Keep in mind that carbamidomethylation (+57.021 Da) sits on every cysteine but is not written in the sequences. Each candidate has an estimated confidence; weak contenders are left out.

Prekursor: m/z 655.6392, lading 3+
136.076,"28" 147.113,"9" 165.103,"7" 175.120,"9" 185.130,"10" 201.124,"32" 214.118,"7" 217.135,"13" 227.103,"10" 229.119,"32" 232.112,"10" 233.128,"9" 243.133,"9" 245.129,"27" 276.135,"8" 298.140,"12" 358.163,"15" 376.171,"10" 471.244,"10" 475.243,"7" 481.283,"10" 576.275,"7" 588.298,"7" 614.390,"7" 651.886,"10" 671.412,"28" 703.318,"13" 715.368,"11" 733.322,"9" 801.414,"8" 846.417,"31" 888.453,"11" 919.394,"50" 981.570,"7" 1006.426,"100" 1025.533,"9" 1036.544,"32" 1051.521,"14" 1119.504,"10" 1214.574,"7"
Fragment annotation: 147.113 [y1 +K]; 703.318 [y5]; 919.394 [y7 +SE]; 1006.426 [y8 +S]; 1119.504 [y9 +I]; 229.119 [b2 +VE]; 358.163 [b3 +E]; 471.244 [b4 +L]; 715.368 [b6 +PF]; 846.417 [b7 +M]; 201.124 [a2]; 217.135 [int(PF-CO)]; 243.133 [int(EL)]; 245.129 [int(PF)]; 376.171 [int(PFM)]; 136.076 [Imm-Y]
Potential peptides:
- VEELPFMISSEDFYMK (confidence 99%)
Mods: none
Molecular formula: C90H133N17O28S2
Precursor error: +0.5 ppm
Matched intensity: 61%
Cleavages seen: 9 of 15
Protein match: JmjC domain-containing protein (NEMVEDRAFT_v1g242274, A7S1Y1)
Precursor neutral mass: 1963.896 Da
Stretches of unproven order: V1-E2, P5-F6, S10-E11, D12-M15

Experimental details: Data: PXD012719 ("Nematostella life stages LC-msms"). Sample species: Nematostella vectensis. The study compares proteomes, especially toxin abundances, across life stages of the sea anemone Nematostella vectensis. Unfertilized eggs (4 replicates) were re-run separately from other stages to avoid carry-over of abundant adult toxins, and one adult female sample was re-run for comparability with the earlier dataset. The digestion used trypsin. Tandem mass spectra were obtained on Q Exactive. Where isotope peaks gave a fragment's charge, it was converted to its singly charged m/z.